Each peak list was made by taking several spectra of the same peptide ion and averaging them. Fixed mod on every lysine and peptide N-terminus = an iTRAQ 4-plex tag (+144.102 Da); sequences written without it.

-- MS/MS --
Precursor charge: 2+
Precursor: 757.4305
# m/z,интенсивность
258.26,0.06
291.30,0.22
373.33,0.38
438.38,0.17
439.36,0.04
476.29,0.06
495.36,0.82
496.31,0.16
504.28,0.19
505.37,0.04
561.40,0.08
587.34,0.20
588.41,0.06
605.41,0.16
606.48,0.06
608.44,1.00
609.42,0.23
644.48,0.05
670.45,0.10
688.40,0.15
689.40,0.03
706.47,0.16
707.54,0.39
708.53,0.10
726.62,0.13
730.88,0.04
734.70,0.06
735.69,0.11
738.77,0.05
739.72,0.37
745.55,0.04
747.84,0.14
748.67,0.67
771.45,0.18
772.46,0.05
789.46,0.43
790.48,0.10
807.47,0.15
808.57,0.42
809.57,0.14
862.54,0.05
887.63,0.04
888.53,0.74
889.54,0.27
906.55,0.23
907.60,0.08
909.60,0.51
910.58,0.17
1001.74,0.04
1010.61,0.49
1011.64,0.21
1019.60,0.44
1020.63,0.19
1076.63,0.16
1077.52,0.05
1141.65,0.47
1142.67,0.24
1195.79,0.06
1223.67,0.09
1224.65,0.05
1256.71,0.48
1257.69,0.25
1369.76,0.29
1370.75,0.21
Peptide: IDMTTTVLGFK
Reliability: 0.99
Modified residues: only the fixed ones
Formula: C63[13C]6H116N14[15N]2O19S
Source protein: Glycolate oxidase 1 (GLO1, Q9LRR9)
What each peak is: {"608.44": "y4", "495.36": "y3", "888.53": "b7-H2O", "748.67": "precursor-H2O 2+", "909.60": "y7", "1010.61": "y8", "1256.71": "y10", "1141.65": "y9", "1019.60": "b8", "789.46": "b6-H2O", "808.57": "y6", "707.54": "y5", "373.33": "b2", "889.54": "b7-H2O 13C", "1257.69": "y10 13C", "1142.67": "y9 13C", "906.55": "b7", "609.42": "y4 13C", "291.30": "y1", "1011.64": "y8 13C", "587.34": "b4-H2O", "1020.63": "b8 13C", "504.28": "b3", "910.58": "y7 13C", "438.38": "y2", "605.41": "b4", "706.47": "b5", "1076.63": "b9", "496.31": "y3 13C", "807.47": "b6", "688.40": "b5-H2O", "809.57": "y6 13C", "708.53": "y5 13C", "790.48": "b6-H2O 13C", "1223.67": "b10", "907.60": "b7 13C", "476.29": "a3", "606.48": "b4 13C", "1195.79": "a10", "258.26": "b1", "588.41": "b4-H2O 13C", "1224.65": "b10 13C", "1077.52": "b9 13C", "505.37": "b3 13C", "439.36": "y2 13C", "1001.74": "b8-H2O", "689.40": "b5-H2O 13C"}

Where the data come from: Source organism: Arabidopsis thaliana. Fragmentation = CID. Fragment tolerance: 0.5 m/z.